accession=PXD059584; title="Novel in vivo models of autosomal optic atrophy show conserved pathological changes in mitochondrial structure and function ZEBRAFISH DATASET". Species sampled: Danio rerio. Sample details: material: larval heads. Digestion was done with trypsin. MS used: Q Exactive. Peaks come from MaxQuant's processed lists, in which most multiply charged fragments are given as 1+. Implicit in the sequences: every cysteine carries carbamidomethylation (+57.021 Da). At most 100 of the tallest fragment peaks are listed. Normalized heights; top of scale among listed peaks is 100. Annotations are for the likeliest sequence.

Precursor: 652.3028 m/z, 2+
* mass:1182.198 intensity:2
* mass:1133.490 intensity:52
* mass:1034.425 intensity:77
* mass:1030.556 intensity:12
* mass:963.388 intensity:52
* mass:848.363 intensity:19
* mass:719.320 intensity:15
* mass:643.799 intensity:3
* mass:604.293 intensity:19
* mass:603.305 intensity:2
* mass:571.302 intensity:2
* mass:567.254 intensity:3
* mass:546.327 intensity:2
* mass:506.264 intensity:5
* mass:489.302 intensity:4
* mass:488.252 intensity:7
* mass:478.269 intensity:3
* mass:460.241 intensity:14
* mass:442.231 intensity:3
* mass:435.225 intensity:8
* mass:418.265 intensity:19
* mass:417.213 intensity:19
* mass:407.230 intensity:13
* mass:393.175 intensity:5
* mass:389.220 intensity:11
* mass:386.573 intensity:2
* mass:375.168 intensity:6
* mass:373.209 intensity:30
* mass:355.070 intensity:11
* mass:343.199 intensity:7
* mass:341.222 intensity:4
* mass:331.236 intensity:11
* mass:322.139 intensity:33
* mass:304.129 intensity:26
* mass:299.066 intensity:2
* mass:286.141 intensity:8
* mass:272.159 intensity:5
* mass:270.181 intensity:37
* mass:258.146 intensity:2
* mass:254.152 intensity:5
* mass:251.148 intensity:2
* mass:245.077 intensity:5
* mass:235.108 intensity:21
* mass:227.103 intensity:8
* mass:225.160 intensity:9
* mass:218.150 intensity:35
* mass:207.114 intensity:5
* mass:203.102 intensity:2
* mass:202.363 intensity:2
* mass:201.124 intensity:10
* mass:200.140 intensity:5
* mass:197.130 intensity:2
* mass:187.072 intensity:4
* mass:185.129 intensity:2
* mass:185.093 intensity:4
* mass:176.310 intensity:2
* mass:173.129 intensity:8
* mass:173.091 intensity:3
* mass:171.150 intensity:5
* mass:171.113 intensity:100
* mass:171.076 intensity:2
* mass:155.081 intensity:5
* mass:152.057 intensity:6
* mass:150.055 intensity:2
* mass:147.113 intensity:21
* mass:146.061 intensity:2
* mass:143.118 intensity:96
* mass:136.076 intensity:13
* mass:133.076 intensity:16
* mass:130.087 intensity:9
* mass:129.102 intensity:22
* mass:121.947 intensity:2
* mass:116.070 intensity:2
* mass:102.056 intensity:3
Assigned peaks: 102.06 is Imm-E | 129.10 is y1-H2O | 130.09 is y1-NH3 | 143.12 is a2 | 147.11 is y1 | 171.11 is b2 | 185.09 is int(SP) | 187.07 is int(AD) | 227.10 is int(PE) | 245.08 is int(DE) | 258.15 is y2-H2O | 270.18 is b3 | 286.14 is int(VAD) | 341.22 is b4 | 373.21 is y3 | 442.23 is y4-H2O | 460.24 is y4 | 567.25 is y11++ | 604.29 is y6 | 719.32 is y7 | 848.36 is y8 | 963.39 is y9 | 1034.43 is y10 | 1133.49 is y11
Candidate: AVVADEDGSSPEK - firm
Modified residues: none
Formula: C53H86N14O24
Calculated mass: 1302.5939 Da
Share of listed intensity explained: 61%
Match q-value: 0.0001
From protein: Uncharacterized protein trdn isoform X1 (trdn, A0AB32TCM8)
Residues: 653-665
Taxon: Danio rerio